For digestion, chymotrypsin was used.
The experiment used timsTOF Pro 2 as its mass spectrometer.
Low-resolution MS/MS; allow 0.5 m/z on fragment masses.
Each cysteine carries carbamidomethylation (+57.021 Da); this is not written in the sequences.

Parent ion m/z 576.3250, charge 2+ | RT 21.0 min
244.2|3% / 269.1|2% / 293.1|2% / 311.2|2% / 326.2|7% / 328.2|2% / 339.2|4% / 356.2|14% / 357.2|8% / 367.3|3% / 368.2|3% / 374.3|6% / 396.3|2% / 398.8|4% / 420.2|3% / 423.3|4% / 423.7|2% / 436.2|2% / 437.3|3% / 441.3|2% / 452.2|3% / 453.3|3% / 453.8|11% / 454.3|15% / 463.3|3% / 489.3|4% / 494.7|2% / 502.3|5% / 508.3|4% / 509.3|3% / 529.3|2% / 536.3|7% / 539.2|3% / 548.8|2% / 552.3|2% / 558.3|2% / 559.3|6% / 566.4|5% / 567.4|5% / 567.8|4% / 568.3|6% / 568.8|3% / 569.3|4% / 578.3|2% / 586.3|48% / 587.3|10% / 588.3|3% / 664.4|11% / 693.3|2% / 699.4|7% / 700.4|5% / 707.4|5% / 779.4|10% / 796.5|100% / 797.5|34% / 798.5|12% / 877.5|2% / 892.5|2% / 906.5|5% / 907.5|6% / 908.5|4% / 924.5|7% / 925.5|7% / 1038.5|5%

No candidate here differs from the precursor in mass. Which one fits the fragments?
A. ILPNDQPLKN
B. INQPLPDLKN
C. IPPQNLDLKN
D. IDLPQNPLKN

B fits best. Compare the matched b and y ions: 5 for A, 11 for B, 4 for C and 5 for D.

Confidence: almost certain, 99%
Peak assignments: 374.3 is y3, 489.3 is y4, 586.3 is y5, 699.4 is y6, 796.5 is y7, 924.5 is y8, 1038.5 is y9, 356.2 is b3, 453.3 is b4, 566.4 is b5, 244.2 is y2-NH3, 568.3 is y5-H2O, 779.4 is y7-NH3, 906.5 is y8-H2O, 907.5 is y8-NH3, 453.8 is y8-H2O²⁺, 339.2 is b3-NH3, 436.2 is b4-NH3, 328.2 is a3, 587.3 is y5+i, 797.5 is y7+i, 908.5 is y8-NH3+i